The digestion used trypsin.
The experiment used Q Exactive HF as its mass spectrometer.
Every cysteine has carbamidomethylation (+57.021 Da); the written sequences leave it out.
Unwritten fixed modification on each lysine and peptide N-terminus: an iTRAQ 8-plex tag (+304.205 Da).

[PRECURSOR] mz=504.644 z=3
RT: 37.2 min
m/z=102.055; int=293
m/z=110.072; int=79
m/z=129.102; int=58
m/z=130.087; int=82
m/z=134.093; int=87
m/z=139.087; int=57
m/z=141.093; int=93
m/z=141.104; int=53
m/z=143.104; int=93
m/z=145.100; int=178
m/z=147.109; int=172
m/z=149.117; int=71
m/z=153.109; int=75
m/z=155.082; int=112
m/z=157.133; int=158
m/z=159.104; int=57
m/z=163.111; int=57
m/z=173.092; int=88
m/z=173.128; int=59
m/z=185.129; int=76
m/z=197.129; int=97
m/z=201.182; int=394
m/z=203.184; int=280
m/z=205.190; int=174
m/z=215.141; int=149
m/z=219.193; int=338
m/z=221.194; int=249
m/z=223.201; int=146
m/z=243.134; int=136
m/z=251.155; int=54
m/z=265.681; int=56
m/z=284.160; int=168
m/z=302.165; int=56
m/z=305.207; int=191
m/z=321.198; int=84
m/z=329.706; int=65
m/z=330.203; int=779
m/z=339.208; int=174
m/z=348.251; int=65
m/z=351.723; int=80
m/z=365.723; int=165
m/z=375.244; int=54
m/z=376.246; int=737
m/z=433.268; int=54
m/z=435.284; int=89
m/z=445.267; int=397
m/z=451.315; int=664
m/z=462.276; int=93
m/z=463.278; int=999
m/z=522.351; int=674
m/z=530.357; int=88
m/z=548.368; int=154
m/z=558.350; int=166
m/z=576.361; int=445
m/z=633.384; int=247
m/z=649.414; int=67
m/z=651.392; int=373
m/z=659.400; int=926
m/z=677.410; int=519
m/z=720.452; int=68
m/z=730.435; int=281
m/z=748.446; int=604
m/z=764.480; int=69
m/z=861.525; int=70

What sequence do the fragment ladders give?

Precursor m/z 504.644, charge 3+, neutral mass 1510.910 Da.

y ladder from the C-terminus, baseline water + proton = 19.018:
y1 451.315: +432.297 = K(+304.21)
y2 522.351: +71.036 = A
y3 651.392: +129.041 = E
y4 764.480: +113.088 = L/I
Going from the last y ion to the whole peptide (MH+): 747.44 = a gap, left open

b series, N-terminal residue first, counted from a proton (1.007):
b1 376.246: +375.239 = A with the terminal +304.21
b2 463.278: +87.032 = S
b3 576.361: +113.083 = L/I
b4 677.410: +101.049 = T
b5 748.446: +71.036 = A
b6 861.525: +113.079 = L/I
Beyond the last b ion, up to the whole peptide (MH+, less water): 632.38 = a gap, left open

Match = ASITALEAK, mass (calc.) = 1510.918 Da. These steps cannot tell L from I.

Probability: 99%
What each peak is:
immonium E: 102.06
int TA-H2O: 155.08
int AL-CO: 157.13
int TA: 173.09
int AL: 185.13
int LE: 243.13
a1: 348.25
b1: 376.25
a2: 435.28
b2-H2O: 445.27
y1: 451.32
b2: 463.28
y2: 522.35
a3: 548.37
b3-H2O: 558.35
b3: 576.36
y3-H2O: 633.38
a4: 649.41
y3: 651.39
b4-H2O: 659.40
b4: 677.41
a5: 720.45
b5-H2O: 730.44
b5: 748.45
y4: 764.48
b6: 861.53